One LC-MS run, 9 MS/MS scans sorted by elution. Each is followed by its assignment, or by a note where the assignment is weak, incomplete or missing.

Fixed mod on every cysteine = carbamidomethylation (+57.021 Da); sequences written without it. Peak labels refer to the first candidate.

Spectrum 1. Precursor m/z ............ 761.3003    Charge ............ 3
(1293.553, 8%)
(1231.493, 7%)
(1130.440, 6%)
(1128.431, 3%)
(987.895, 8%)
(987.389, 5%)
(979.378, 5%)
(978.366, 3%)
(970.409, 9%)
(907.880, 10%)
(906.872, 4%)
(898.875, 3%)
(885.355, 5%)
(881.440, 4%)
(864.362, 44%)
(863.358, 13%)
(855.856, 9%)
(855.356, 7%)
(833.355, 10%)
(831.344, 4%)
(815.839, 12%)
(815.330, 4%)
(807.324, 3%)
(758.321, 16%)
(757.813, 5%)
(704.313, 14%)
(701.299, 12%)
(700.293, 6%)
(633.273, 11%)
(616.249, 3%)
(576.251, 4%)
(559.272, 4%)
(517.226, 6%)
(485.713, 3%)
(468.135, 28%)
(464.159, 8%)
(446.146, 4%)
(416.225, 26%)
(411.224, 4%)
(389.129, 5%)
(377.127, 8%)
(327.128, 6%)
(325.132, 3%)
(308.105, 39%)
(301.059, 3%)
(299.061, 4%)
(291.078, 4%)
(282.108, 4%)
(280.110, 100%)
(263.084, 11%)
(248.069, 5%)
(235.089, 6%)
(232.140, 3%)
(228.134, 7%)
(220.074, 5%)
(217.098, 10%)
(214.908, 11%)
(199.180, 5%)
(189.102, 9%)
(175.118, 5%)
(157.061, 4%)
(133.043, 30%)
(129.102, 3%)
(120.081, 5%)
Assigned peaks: y1 +R at 175.12, y2 +G at 232.14, y4 +PS at 416.23, y5 +C at 576.25, y6 +G at 633.27, y7 +A at 704.31, y8 +E at 833.36, y9 +H at 970.41, y9^2 at 485.71, y10 +C at 1130.44, y11 +T at 1231.49, y11^2 at 616.25, y13^2 +GL at 701.30, y14^2 +N at 758.32, y15^2 +N[Deamidated] at 815.84, y16^2 +P at 864.36, y17^2 +S at 907.88, y18^2 +C at 987.90, b2 +CF at 308.11, b3 +C at 468.14, y15-NH3^2 at 807.32, y16-H2O^2 at 855.36, y16-NH3^2 at 855.86, y17-H2O^2 at 898.88, y18-NH3^2 at 979.38, a1 at 133.04, a2 at 280.11, int. CS-CO at 220.07, int. CS at 248.07, int. PN[Deamidated]N at 327.13, F immonium at 120.08
Shortlist:
1. CFCSPN[Deamidated]NGLTCHEAGCPSGR - 80%
2. CFCSPNN[Deamidated]GLTCHEAGCPSGR - 15%
These differ only in where the modification sits.
Protein: Mucin-2 (Fcgbpl1, E9PVG8)
Residues: 2374-2393

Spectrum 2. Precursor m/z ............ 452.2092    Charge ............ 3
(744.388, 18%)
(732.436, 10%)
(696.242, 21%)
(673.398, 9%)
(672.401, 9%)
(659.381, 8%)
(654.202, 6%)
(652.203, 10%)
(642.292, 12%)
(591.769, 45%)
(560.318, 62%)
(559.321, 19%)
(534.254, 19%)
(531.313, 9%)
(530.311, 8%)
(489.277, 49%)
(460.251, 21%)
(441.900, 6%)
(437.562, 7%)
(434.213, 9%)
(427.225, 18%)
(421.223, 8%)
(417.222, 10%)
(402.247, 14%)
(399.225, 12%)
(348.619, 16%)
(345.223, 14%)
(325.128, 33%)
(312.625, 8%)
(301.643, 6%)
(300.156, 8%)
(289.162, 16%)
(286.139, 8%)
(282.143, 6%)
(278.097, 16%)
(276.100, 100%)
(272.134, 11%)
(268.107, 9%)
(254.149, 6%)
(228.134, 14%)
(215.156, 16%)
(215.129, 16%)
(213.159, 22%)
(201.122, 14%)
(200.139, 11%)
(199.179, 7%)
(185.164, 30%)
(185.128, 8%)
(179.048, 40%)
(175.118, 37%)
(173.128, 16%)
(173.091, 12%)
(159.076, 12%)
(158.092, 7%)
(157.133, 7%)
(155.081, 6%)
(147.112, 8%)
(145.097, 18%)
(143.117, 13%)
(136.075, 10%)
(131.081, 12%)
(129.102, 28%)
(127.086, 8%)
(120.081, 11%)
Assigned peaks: y1 +R at 175.12, y2 +N at 289.16, y3 +L at 402.25, y4 +S at 489.28, y5 +A at 560.32, y6 +V at 659.38, y8^2 +AD[Cation:Na] at 434.21, y10^2 +AE at 534.25, y11^2 +D at 591.77, y12^2 +T at 642.29, b2 +AT at 173.09, b7 at 696.24, y1-NH3 at 158.09, y2-NH3 at 272.13, b2-H2O at 155.08, a2 at 145.10
Shortlist:
1. ATDAEADVASLNR and a sodium ion in place of a proton (+21.982 Da), position not fixed by the fragments - 90%

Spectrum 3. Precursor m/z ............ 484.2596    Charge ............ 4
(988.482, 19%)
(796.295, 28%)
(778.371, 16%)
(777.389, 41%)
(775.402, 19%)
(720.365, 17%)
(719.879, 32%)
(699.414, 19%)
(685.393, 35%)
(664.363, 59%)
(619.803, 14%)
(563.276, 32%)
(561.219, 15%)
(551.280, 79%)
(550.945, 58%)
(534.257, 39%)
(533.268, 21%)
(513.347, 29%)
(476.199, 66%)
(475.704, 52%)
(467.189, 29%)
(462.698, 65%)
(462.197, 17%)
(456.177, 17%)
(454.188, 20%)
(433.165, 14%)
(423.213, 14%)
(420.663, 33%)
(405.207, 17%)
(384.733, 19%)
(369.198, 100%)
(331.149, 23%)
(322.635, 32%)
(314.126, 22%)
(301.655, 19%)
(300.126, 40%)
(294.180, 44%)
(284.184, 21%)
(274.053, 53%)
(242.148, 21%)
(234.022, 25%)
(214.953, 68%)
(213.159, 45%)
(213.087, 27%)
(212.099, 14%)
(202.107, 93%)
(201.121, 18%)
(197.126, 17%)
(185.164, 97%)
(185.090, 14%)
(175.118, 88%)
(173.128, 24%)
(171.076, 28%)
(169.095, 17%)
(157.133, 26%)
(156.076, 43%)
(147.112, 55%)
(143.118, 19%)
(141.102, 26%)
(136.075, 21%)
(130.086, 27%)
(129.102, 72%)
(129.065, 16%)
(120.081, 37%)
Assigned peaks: y1 +R at 175.12, y4 +PIK at 513.35, y6 +GE at 699.41, y8 +CE at 988.48, y9^2 +H at 563.28, y12^2 +TVI at 719.88, y13^2 +D at 777.39, y14^3 +P at 550.95, b2 +IV at 213.16, a2 at 185.16, y14^3+i at 551.28
Shortlist:
1. IVAPDTVIHCEGEPIKR - 99%
Molecular formula: C84H140N24O26S
Calculated mass: 1933.0091 Da
Matched intensity: 24%
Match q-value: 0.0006
Protein: Transitional endoplasmic reticulum ATPase (Vcp, Q01853)
Residues: 175-191

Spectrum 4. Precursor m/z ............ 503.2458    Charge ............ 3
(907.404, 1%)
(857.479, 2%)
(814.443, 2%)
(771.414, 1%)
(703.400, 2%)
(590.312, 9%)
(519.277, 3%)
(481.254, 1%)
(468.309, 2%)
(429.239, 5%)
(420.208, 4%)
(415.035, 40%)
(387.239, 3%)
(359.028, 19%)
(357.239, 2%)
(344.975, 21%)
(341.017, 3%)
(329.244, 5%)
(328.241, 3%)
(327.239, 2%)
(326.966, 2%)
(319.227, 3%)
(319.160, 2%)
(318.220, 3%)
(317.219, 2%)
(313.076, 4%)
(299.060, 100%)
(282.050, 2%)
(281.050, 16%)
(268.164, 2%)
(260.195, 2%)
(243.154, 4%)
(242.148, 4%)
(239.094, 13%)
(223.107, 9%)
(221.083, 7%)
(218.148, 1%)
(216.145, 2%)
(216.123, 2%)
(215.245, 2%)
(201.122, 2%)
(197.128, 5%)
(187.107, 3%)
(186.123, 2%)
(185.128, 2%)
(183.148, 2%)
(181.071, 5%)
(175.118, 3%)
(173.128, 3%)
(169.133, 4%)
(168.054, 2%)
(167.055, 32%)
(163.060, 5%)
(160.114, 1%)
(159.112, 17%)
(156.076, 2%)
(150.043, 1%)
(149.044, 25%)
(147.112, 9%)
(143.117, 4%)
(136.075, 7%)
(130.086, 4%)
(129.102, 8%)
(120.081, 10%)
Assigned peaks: y1 +K at 147.11, y2 +A at 218.15, y7 at 771.41, b2 +SV at 187.11, y1-H2O at 129.10, y1-NH3 at 130.09, y2-NH3 at 201.12, a2 at 159.11, Y immonium at 136.08, a2+i at 160.11
Shortlist:
1. SVSYNWDTHVTAK - 30%

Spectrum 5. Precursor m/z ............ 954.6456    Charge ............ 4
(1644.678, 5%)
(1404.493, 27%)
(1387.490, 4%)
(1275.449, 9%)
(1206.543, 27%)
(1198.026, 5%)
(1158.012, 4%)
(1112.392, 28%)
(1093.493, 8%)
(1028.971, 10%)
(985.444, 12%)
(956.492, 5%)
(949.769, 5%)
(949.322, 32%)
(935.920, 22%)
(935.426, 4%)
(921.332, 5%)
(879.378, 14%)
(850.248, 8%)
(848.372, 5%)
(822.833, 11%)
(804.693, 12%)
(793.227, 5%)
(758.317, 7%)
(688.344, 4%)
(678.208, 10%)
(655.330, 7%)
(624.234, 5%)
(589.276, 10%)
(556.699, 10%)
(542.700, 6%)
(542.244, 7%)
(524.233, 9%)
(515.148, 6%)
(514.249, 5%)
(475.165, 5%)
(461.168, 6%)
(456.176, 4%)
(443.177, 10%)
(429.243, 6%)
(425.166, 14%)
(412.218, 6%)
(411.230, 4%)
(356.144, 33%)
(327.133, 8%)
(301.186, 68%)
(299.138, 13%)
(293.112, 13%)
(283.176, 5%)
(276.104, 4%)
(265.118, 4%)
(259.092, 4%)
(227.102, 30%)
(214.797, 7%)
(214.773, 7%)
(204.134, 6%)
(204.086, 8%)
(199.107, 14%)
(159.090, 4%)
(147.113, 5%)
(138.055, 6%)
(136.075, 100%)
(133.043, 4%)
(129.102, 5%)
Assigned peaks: y1 +K at 147.11, y2 +G at 204.13, y3 +P at 301.19, y4 +Q at 429.24, y5 +C at 589.28, y6 +V at 688.34, y7 +C at 848.37, y8 +H at 985.44, y12^2 at 758.32, y13 +E at 1644.68, y13^2 at 822.83, y14^2 +I at 879.38, y15^2 +L at 935.92, y17^2 +SV at 1028.97, y18^2 +E at 1093.49, y19^2 +E at 1158.01, y20^2 +P at 1206.54, y20^3 at 804.69, b4 at 515.15, b5 +Y at 678.21, b6 +N[Deamidated] at 793.23, b7 +G at 850.25, b8 +V at 949.32, b8^2 at 475.17, b9 +Y at 1112.39, b9^2 at 556.70, b10 +Y at 1275.45, b11 +E at 1404.49, y1-H2O at 129.10, y3-H2O at 283.18, y4-NH3 at 412.22, y20-NH3^2 at 1198.03, a1 at 133.04, a8 at 921.33, int. EP-CO at 199.11, int. EP at 227.10, int. EE at 259.09, int. YE-CO at 265.12, int. YE at 293.11, int. YY-CO at 299.14, int. YY at 327.13, int. EPE at 356.14, int. PEES at 443.18, int. YYE at 456.18, int. PEESV at 542.24, int. PEESVL at 655.33, Y immonium at 136.08
Shortlist:
1. CGCHYN[Deamidated]GVYYEPEESVLIENCQQHCVCQPGK - 98%
Molecular formula: C159H235N45O55S5
Calculated mass: 3814.5579 Da
Matched intensity: 87%
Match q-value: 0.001
Protein: Mucin-2 (Fcgbpl1, E9PVG8)
Residues: 1164-1194

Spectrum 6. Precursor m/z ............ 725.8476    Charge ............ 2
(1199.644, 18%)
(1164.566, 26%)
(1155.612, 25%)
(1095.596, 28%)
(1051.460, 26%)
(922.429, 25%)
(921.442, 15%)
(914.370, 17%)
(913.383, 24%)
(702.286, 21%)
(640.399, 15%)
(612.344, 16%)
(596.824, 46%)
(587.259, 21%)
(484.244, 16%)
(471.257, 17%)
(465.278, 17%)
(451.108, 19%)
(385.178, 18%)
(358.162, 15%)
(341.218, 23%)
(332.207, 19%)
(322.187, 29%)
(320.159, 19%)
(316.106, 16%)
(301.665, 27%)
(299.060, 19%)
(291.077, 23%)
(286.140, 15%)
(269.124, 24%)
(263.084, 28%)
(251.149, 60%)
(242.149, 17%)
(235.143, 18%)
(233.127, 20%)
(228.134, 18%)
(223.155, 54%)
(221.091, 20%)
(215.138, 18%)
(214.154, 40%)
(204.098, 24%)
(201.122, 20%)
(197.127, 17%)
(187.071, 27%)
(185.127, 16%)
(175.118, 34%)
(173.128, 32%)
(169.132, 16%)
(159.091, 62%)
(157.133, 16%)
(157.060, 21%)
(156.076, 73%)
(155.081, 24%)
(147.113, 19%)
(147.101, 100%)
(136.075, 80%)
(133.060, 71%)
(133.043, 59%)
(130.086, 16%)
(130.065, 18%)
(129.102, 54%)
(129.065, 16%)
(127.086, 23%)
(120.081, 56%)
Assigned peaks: y1 +R at 175.12, y2 +F at 322.19, y7 at 922.43, y8 +E at 1051.46, y9 +I at 1164.57, b3-H2O at 269.12, F immonium at 120.08
Shortlist:
1. GTQIENIEEDFR - 50%

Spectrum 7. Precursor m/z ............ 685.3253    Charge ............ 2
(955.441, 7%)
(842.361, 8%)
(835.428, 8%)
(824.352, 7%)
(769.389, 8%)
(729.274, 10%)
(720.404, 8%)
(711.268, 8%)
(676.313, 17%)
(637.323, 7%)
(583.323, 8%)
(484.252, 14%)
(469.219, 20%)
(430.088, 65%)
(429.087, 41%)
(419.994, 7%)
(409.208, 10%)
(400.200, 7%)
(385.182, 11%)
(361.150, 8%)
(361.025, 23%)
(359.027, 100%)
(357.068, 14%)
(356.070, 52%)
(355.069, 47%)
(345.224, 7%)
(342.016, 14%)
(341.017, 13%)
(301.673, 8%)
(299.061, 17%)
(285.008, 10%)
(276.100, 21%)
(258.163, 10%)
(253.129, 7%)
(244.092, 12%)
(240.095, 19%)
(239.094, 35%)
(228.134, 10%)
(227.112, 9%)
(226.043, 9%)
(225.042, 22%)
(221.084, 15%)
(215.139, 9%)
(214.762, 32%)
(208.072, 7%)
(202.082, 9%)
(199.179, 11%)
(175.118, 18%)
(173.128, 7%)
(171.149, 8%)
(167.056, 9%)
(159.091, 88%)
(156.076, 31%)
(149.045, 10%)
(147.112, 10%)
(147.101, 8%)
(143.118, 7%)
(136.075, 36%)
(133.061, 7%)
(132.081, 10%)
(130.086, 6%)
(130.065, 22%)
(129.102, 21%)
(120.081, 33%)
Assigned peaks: y1 +R at 175.12, y3 +GL at 345.22, y6 +FVE at 720.40, y7 +D at 835.43, y7-H2O^2 at 409.21, precursor-H2O^2 at 676.31, F immonium at 120.08, Y immonium at 136.08
Shortlist:
1. QGGYEDFVEGLR - 40%

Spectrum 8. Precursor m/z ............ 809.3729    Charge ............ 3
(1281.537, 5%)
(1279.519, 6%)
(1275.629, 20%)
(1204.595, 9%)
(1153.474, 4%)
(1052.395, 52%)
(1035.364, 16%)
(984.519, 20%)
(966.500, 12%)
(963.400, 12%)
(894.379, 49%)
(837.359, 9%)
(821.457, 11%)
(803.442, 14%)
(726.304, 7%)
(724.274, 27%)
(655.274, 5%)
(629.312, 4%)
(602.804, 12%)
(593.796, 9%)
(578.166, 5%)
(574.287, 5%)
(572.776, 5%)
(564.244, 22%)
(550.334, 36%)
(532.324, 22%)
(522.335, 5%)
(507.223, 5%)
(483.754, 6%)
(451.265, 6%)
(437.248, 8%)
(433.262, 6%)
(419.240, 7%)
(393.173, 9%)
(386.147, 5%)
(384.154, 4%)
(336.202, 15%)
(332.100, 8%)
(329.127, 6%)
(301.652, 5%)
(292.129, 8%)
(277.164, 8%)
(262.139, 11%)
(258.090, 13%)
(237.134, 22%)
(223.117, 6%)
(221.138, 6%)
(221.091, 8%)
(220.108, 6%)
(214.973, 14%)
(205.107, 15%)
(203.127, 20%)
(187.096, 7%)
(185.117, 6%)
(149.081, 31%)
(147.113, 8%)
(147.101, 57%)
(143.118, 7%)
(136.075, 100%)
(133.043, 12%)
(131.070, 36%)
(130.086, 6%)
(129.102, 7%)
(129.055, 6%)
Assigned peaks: y1 +K at 147.11, y9 at 1052.40, y12 +GAV at 1279.52, b2 +VH at 237.13, b3 +V at 336.20, b4 +T at 437.25, b5 +L at 550.33, b8 +PSS at 821.46, b9 +Y at 984.52, b10^2 +Y at 574.29, b11 +G at 1204.60, b11^2 at 602.80, b12 +A at 1275.63, y1-H2O at 129.10, y1-NH3 at 130.09, y9-NH3 at 1035.36, b4-H2O at 419.24, b5-H2O at 532.32, b8-H2O at 803.44, b9-H2O at 966.50, b9-H2O^2 at 483.75, b11-H2O^2 at 593.80, b12-H2O^2 at 629.31, int. YG at 221.09, int. YGA at 292.13, int. CGN at 332.10, int. YYG at 384.15, int. HVTL at 451.27, int. PSSYYG at 655.27, C(cam) immonium at 133.04, Y immonium at 136.08
Shortlist:
1. VHVTLPSSYYGAVCGLCGNM[Oxidation]D[Dehydrated]K - 50%

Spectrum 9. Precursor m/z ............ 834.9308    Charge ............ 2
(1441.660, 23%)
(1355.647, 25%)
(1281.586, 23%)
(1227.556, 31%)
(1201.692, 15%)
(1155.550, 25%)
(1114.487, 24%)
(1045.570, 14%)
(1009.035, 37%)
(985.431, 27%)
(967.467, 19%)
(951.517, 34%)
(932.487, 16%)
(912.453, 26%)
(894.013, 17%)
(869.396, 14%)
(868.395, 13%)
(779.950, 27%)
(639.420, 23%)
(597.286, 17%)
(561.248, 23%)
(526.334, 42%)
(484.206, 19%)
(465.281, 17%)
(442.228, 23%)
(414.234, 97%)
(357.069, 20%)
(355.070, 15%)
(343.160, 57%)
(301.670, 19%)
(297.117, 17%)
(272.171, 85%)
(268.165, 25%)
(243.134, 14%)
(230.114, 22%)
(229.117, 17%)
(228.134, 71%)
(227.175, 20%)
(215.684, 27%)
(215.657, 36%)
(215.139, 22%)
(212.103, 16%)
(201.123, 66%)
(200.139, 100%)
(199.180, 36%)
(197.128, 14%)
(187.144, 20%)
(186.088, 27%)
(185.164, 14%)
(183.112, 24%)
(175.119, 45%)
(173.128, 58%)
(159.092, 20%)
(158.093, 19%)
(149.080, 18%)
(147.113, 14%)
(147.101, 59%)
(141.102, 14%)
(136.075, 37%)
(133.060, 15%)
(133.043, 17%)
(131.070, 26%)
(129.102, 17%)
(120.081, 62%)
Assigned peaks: y1 +R at 175.12, y7 at 912.45, y9 +NE at 1155.55, y11 +SL at 1355.65, b2 +TV at 201.12, y1-NH3 at 158.09, b2-H2O at 183.11, a2 at 173.13, F immonium at 120.08, Y immonium at 136.08
Shortlist:
1. TVISLNEGEQYLFR - 65%

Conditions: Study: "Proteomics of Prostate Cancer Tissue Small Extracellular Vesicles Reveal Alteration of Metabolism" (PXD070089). This one is from Mus musculus. The study compares the proteome of small extracellular vesicles isolated from orthotopic prostate tumours in nude mice with those from normal prostate tissue, to find metabolic changes linked to prostate cancer. Tumours came from implanted luciferase-labelled prostate cancer cells, and tissues were harvested after four weeks. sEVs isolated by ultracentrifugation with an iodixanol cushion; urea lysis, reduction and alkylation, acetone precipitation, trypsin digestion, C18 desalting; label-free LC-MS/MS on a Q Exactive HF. Sample conditions: material: prostate tissue small extracellular vesicles; extract: ultracentrifugation with iodixanol density cushion. Proteins were subjected to digestion with trypsin. Instrument: Q Exactive HF; fragmentation: HCD.